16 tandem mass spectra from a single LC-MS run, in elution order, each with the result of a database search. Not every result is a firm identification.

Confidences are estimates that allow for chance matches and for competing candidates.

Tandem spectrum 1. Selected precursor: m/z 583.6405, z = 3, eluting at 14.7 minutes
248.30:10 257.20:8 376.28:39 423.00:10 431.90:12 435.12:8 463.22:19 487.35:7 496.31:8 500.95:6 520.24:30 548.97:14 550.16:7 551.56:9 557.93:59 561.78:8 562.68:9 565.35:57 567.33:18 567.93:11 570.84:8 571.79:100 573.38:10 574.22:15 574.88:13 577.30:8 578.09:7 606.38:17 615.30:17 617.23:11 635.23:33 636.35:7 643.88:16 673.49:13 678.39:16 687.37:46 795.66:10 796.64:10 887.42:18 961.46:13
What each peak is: y1 at 376.28 | y2 at 463.22 | y3 at 520.24 | y4 at 635.23 | y6++ at 431.90 | y7++ at 496.31 | b6 at 887.42 | b8++ at 557.93 | b9++ at 615.30 | b10++ at 643.88 | b11++ at 687.37 | y4-H2O at 617.23 | y7-H2O++ at 487.35 | b6-H2O++ at 435.12 | b8-H2O++ at 548.97 | b9-H2O++ at 606.38 | b11-H2O++ at 678.39 | y4 isotope at 636.35
Likeliest peptide: [TMT6plex]-SPENTEGK[Acetyl]DGSK[TMT6plex]
ID confidence: 0.99
Lower-ranked matches: none found

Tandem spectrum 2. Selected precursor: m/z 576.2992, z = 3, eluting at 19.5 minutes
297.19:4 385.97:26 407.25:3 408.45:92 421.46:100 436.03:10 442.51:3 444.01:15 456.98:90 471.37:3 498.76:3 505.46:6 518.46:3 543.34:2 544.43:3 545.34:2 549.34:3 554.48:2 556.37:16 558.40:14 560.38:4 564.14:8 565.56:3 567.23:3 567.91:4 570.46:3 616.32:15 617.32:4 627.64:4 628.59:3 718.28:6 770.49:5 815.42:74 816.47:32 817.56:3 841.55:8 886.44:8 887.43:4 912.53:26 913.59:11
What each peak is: y6 at 718.28 | y7 at 815.42 | y7++ at 408.45 | y8 at 886.44 | y8++ at 444.01 | y11++ at 556.37 | b3 at 616.32 | b5 at 770.49 | b5++ at 385.97 | b6 at 841.55 | b6++ at 421.46 | b7 at 912.53 | b7++ at 456.98 | b8++ at 505.46 | b3 isotope at 617.32 | y7 isotope at 816.47 | y8 isotope at 887.43 | b7 isotope at 913.59
Likeliest peptide: [TMT6plex]-TDK[Acetyl]PGAAPPSTEER
ID confidence: 0.90
Lower-ranked matches: none found

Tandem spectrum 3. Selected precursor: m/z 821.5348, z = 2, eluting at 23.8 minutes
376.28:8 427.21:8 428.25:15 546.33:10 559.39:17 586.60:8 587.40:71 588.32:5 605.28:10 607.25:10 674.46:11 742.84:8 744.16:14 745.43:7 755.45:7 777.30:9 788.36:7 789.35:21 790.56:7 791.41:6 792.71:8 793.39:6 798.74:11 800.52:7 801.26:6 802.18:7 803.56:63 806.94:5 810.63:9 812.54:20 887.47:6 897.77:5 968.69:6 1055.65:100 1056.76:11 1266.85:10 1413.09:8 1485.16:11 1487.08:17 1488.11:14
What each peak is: y1 at 376.28 | y2 at 546.33 | y4 at 674.46 | y5 at 745.43 | y7 at 887.47 | y9 at 1055.65 | b1 at 587.40 | b3 at 755.45 | b5 at 897.77 | b6 at 968.69 | b9 at 1266.85 | a1 at 559.39 | p-H2O++ at 812.54 | b1 isotope at 588.32 | y9 isotope at 1056.76
Likeliest peptide: [TMT6plex]-K[TMT6plex]PAAAAGAK[Acetyl]K[TMT6plex]
ID confidence: 0.99
Lower-ranked matches: none found

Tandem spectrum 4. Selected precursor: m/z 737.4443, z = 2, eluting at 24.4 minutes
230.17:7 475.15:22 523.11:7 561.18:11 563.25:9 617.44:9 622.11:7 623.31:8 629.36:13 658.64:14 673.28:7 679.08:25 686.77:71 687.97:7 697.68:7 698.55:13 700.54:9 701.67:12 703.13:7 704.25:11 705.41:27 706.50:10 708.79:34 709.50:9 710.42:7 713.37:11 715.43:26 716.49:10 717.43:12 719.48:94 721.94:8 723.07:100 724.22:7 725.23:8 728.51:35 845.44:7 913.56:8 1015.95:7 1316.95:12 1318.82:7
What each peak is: y4 at 561.18 | y7 at 845.44 | b4 at 629.36 | b5 at 700.54 | b7 at 913.56 | p-H2O++ at 728.51
Likeliest peptide: [TMT6plex]-GTAK[Acetyl]ANVGAGK[TMT6plex]
ID confidence: 0.90
Lower-ranked matches: none found

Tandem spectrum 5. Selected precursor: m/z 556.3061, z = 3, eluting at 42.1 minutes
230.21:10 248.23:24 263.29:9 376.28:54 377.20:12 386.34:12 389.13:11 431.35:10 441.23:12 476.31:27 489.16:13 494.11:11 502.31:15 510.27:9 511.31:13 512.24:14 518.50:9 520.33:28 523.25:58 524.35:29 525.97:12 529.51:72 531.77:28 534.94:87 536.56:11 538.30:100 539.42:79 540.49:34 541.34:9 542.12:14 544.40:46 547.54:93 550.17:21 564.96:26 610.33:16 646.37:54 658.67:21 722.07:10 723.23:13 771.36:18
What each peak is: y1 at 376.28 | y3 at 610.33 | b4 at 771.36 | b4++ at 386.34 | b8++ at 564.96 | b9++ at 646.37 | b2-H2O at 511.31 | b2-NH3 at 512.24 | b7++ or b2 at 529.51 | y1 isotope at 377.20
Likeliest peptide: [TMT6plex]-EK[Acetyl]ELGNDAYK[TMT6plex]
ID confidence: 0.99
Lower-ranked matches: none found

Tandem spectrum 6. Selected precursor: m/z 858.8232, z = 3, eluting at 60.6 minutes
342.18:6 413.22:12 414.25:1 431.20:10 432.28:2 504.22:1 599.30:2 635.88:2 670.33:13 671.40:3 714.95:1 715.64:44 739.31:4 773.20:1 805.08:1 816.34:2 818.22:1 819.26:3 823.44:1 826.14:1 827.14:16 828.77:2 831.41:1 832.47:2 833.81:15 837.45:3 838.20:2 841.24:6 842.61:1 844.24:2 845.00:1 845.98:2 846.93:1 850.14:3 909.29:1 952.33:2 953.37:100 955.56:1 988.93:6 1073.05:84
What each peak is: y11++ at 833.81 | y14++ at 953.37 | y15++ at 988.93 | y17++ at 1073.05 | b4 at 431.20 | b6 at 599.30 | b7 at 670.33 | b3-H2O at 342.18 | b4-H2O at 413.22 | y17+++ or y2-H2O at 715.64 | b4-H2O isotope at 414.25 | b4 isotope at 432.28 | b7 isotope at 671.40
Likeliest peptide: [Acetyl]-SETAPAAPAAPAPAEK[Acetyl]TPVK[TMT6plex]K[TMT6plex]
ID confidence: 0.90
Lower-ranked matches: none found

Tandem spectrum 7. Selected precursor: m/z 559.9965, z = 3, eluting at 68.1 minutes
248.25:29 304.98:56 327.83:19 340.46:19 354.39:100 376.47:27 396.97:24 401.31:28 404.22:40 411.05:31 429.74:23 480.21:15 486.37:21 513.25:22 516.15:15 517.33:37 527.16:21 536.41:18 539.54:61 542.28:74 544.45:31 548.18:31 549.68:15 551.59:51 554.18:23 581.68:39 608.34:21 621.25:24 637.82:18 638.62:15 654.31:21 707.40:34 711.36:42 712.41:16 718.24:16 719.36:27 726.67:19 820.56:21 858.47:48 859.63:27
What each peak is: y4 at 404.22 | y5 at 517.33 | y6 at 654.31 | y6++ at 327.83 | y7 at 711.36 | y8 at 858.47 | y8++ at 429.74 | y9++ at 486.37 | b2 at 480.21 | b3 at 608.34 | b3++ at 304.98 | b4 at 707.40 | b4++ at 354.39 | b5 at 820.56 | b5++ at 411.05 | b8++ at 581.68 | b9++ at 637.82 | p-H2O+++ at 554.18 | y7 isotope at 712.41 | y8 isotope at 859.63
Likeliest peptide: [TMT6plex]-HLQVIFGHLAASR
ID confidence: 0.99
Lower-ranked matches: none found

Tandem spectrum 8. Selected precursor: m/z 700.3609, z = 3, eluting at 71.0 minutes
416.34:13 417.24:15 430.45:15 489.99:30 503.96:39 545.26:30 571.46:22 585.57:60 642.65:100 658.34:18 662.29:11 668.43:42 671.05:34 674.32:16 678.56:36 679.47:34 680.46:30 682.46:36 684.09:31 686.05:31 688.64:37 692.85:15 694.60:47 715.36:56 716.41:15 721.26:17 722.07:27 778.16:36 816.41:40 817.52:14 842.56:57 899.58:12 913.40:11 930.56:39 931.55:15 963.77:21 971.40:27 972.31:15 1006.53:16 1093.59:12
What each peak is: y3 at 417.24 | y4 at 545.26 | y5 at 658.34 | y6 at 715.36 | y7 at 816.41 | y8 at 930.56 | y9 at 1093.59 | b4++ at 430.45 | b5 at 1006.53 | b5++ at 503.96 | b6++ at 585.57 | b7++ at 642.65 | b8++ at 692.85 | b9++ at 721.26 | b10++ at 778.16 | y8-NH3 at 913.40 | a3 at 668.43 | p-H2O+++ at 694.60 | y6 isotope at 716.41 | y7 isotope at 817.52 | y8 isotope at 931.55
Likeliest peptide: [TMT6plex]-RYFYFYNTGLQNQR
ID confidence: 0.99
Lower-ranked matches: none found

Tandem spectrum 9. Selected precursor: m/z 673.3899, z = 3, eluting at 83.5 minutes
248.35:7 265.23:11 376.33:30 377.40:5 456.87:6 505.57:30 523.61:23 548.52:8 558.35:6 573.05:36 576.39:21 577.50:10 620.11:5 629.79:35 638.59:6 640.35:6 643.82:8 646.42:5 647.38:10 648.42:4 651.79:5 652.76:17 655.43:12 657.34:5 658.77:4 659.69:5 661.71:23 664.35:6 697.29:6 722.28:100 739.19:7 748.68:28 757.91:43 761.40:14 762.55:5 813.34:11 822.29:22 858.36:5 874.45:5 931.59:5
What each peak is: y1 at 376.33 | y3 at 576.39 | y4 at 647.38 | y5 at 761.40 | y6 at 874.45 | b8++ at 523.61 | b9++ at 573.05 | b10++ at 629.79 | b12++ at 722.28 | b13++ at 757.91 | b14++ at 822.29 | y3-H2O at 558.35 | b7-H2O++ at 456.87 | b13-H2O++ at 748.68 | y1 isotope at 377.40 | y3 isotope at 577.50 | y4 isotope at 648.42 | y5 isotope at 762.55
Likeliest peptide: [TMT6plex]-SATK[Acetyl]VTADVINAAEK[TMT6plex]
ID confidence: 0.99
Lower-ranked matches: none found

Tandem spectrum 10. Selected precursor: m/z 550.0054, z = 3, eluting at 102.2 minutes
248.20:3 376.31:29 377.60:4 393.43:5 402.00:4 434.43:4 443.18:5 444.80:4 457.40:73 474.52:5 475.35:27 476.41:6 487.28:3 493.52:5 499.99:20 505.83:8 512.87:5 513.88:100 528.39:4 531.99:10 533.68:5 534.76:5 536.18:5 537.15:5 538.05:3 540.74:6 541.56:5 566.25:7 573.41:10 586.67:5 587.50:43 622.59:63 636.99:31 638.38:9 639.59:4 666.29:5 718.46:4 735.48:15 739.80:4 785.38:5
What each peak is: y1 at 376.31 | y2 at 475.35 | y3 at 622.59 | y4 at 735.48 | y6++ at 505.83 | b4 at 638.38 | b5 at 785.38 | b6++ at 457.40 | b7++ at 513.88 | b8++ at 587.50 | b9++ at 636.99 | y4-NH3 at 718.46 | y2 isotope at 476.41
Likeliest peptide: [TMT6plex]-SHAIFQIFVK[TMT6plex]
ID confidence: 0.99
Lower-ranked matches: none found

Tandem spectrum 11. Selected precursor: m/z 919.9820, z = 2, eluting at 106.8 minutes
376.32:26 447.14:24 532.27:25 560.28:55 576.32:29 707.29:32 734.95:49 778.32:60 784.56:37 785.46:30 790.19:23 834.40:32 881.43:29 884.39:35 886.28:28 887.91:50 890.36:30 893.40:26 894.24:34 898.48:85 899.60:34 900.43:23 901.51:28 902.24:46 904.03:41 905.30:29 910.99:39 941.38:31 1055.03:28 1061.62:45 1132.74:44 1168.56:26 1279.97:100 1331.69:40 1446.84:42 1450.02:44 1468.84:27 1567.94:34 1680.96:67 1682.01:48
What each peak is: y6 at 785.46 | y7 at 898.48 | y8 at 1061.62 | y9 at 1132.74 | y10 at 1279.97 | y12 at 1450.02 | b2 at 447.14 | b3 at 560.28 | b4 at 707.29 | b5 at 778.32 | b6 at 941.38 | b8 at 1168.56 | b9 at 1331.69 | b10 at 1468.84 | b10++ at 734.95 | b11 at 1567.94 | b11++ at 784.56 | y7-NH3 at 881.43 | a3 at 532.27 | p-H2O++ at 910.99 | y7 isotope at 899.60
Likeliest peptide: [TMT6plex]-C[Carbamidomethyl]GIFAYLNYHVPR
ID confidence: 0.99
Lower-ranked matches: none found

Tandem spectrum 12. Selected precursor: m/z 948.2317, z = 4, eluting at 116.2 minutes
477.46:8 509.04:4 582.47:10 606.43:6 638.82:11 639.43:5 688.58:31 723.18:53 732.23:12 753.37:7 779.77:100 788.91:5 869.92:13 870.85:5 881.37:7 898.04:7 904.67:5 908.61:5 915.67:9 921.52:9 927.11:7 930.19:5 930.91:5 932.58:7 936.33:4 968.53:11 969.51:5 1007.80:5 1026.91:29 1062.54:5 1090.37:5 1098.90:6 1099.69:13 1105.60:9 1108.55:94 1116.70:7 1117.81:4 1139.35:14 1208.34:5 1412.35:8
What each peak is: y2 at 477.46 | y3 at 606.43 | y4 at 753.37 | y5 at 881.37 | y6 at 968.53 | y13++ at 869.92 | y19++ at 1208.34 | b7++ at 509.04 | b8++ at 582.47 | b9++ at 638.82 | b10++ at 688.58 | b11++ at 732.23 | b16++ at 1026.91 | b18++ at 1139.35 | b27+++ at 1105.60 | b11-H2O++ at 723.18 | b12-H2O++ at 779.77 | y6 isotope at 969.51
Likeliest peptide: [TMT6plex]-GHDHVLQFLVSIPSYEPQETDSLSQM[Oxidation]ETK[TMT6plex]
ID confidence: 0.90
Lower-ranked matches: none found

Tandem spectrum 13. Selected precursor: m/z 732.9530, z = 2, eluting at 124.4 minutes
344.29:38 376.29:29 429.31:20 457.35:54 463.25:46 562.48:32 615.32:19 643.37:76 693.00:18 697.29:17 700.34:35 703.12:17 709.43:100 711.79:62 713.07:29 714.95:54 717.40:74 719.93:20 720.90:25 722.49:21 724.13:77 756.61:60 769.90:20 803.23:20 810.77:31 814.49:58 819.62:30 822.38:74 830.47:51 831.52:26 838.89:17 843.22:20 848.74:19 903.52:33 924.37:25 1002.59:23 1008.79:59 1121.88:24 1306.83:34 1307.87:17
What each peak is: y1 at 376.29 | y2 at 463.25 | y3 at 562.48 | y4 at 709.43 | y5 at 822.38 | y6 at 1008.79 | y7 at 1121.88 | b1 at 344.29 | b2 at 457.35 | b3 at 643.37 | b4 at 756.61 | b5 at 903.52 | b6 at 1002.59 | a2 at 429.31 | a3 at 615.32 | p-H2O++ at 724.13
Likeliest peptide: [TMT6plex]-NLWIFVSK[TMT6plex]
ID confidence: 0.99
Lower-ranked matches: none found

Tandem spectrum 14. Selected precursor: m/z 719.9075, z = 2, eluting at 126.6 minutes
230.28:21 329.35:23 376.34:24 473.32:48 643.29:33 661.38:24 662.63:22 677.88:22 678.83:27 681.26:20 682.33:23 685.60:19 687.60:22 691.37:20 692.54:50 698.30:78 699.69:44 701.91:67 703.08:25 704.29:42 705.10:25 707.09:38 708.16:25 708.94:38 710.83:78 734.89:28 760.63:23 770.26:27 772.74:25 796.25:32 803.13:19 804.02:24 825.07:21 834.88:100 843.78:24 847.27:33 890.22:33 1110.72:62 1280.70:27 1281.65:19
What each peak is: y6 at 796.25 | y8 at 1110.72 | b1 at 329.35 | b3 at 643.29 | p-H2O++ at 710.83
Likeliest peptide: [TMT6plex]-VWQYITLMR
ID confidence: 0.45
Lower-ranked matches: none found

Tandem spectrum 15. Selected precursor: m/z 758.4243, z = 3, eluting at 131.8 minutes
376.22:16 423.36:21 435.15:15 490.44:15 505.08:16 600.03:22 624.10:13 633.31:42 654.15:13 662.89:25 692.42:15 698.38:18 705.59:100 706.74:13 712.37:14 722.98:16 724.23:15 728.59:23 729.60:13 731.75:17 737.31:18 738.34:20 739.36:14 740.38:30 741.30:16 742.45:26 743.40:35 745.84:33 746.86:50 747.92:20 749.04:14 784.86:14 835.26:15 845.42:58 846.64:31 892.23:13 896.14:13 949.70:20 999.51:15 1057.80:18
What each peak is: y5 at 737.31 | y7 at 949.70 | y12++ at 784.86 | b9++ at 662.89 | b10++ at 712.37
Likeliest peptide: [TMT6plex]-LHLIYLINDVLHHC[Carbamidomethyl]QR
ID confidence: 0.90
Lower-ranked matches: none found

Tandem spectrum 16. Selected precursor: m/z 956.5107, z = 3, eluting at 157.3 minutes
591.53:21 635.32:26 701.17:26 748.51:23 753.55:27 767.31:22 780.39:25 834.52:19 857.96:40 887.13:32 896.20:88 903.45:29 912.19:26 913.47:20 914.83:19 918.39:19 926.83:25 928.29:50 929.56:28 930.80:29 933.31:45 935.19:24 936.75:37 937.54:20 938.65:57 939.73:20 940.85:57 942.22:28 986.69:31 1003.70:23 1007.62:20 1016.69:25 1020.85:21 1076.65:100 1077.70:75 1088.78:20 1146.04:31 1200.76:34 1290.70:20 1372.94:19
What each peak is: y8 at 834.52 | y17++ at 857.96 | y18++ at 926.83 | b7 at 903.45 | b8 at 1016.69 | b13++ at 748.51 | b16++ at 896.20 | b24++ at 1290.70 | b16-H2O++ at 887.13
Likeliest peptide: [TMT6plex]-ATAAVIFLHGLGDTGHGWAEAFAGIR
ID confidence: 0.90
Lower-ranked matches: none found

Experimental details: This sample is of Homo sapiens origin. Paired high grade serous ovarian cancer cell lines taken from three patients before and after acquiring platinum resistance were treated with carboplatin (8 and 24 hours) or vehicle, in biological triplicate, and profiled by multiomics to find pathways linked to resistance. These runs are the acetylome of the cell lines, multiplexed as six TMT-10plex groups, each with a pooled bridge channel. Digestion was done with trypsin. The spectra come from Orbitrap Fusion, and fragmentation was by CID. The fragment scans are low resolution (about ±0.5 m/z).